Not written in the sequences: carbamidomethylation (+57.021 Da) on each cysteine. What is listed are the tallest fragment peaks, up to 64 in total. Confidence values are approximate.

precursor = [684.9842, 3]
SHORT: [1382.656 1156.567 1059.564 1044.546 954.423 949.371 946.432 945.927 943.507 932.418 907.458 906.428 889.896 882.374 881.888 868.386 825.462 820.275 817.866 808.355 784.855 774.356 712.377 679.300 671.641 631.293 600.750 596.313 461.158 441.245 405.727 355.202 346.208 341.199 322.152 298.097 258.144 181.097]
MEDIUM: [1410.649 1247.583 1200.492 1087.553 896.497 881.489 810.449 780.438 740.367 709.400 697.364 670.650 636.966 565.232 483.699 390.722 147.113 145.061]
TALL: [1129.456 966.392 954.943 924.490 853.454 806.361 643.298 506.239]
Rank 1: (+43.01)-TPSRPSALAYCYHCAQK (high)
Modifications: carbamylation on the N-terminus | Molecular formula: C87H133N27O27S2 | Calculated mass: 2051.9306 Da | Precursor error: +0.1 ppm | Matched intensity: 73% | Bond coverage: 13 of 16 | From protein: Zinc finger CCHC domain-containing protein 7 (ZCCHC7, Q8N3Z6) | Protein positions: 340-356 | Organism: Homo sapiens | Precursor neutral mass: 2051.931 Da | Residues the ladder does not order: S3-R4, P5-A7
Peak annotations: 145.061: b1, 147.113: y1, 258.144: y2-NH3, 298.097: internal-HC, 322.152: y5(2+), 346.208: y3, 461.158: internal-CYH, 483.699: y7(2+), 506.239: y4, 565.232: y8(2+), 596.313: internal-PSRPSA, 600.750: y9(2+), 636.966: y16(3+), 643.298: y5, 712.377: a7, 740.367: b7, 774.356: b13(2+), 784.855: y13(2+), 806.361: y6, 825.462: a8, 853.454: b8, 889.896: b15(2+), 896.497: a9, 906.428: y15(2+), 907.458: b9-NH3, 924.490: b9, 946.432: y16-NH3(2+), 949.371: y7-NH3, 954.943: y16(2+), 966.392: y7, 1059.564: a10, 1087.553: b10, 1129.456: y8, 1200.492: y9, 1247.583: b11, 1382.656: a12, 1410.649: b12

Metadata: The sample was taken from Homo sapiens. The sample: strain: U2OS; treatment: hydroxyurea; time: 24 h; extract: His10-SUMO-2 conjugate purification (denaturing). Protease for the digest: trypsin. Dissociation method: HCD.